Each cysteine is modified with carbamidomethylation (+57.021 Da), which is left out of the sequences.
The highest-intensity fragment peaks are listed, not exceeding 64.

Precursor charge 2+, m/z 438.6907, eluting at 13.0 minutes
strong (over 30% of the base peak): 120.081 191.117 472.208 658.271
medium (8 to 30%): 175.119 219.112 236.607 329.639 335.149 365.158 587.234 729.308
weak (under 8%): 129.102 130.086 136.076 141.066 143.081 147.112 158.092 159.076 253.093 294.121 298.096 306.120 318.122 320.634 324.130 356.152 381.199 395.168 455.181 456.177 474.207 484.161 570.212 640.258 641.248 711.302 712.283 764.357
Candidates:
- FAADHCR | 99%
Formula: C36H53N13O11S | Monoisotopic mass: 875.3708 Da | Explained intensity: 91% | Cleavages seen: 6 of 6 | Precursor neutral mass: 875.367 Da
Peak identities: 175.119 [y_1]; 335.149 [y_2]; 472.208 [y_3]; 587.234 [y_4]; 294.121 [y_4^2]; 658.271 [y_5]; 329.639 [y_5^2]; 729.308 [y_6]; 365.158 [y_6^2]; 219.112 [b_2]; 158.092 [y_1-NH3]; 318.122 [y_2-NH3]; 455.181 [y_3-NH3]; 570.212 [y_4-NH3]; 640.258 [y_5-H2O]; 641.248 [y_5-NH3]; 320.634 [y_5-H2O^2]; 711.302 [y_6-H2O]; 712.283 [y_6-NH3]; 356.152 [y_6-H2O^2]; 191.117 [a_2]; 143.081 [internal AA]; 253.093 [internal DH]; 298.096 [internal HC]; 324.130 [internal ADH]; 395.168 [internal AADH]; 484.161 [internal ADHC]; 120.081 [imm. F]

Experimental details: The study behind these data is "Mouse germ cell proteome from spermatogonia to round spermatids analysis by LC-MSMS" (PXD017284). Species of origin: Mus musculus. Proteomic profiling of mouse male germ cells isolated at nine sub-stages of spermatogenesis, from spermatogonia through meiosis to round spermatids. Each sample's peptides were split into five high-pH fractions and each fraction was analysed three times. Recorded for this sample: material: male germ cells; time: round spermatids; fraction: fraction 1. Protein digestion was performed with trypsin. The instrument was Q Exactive HF, and the fragmentation method was HCD.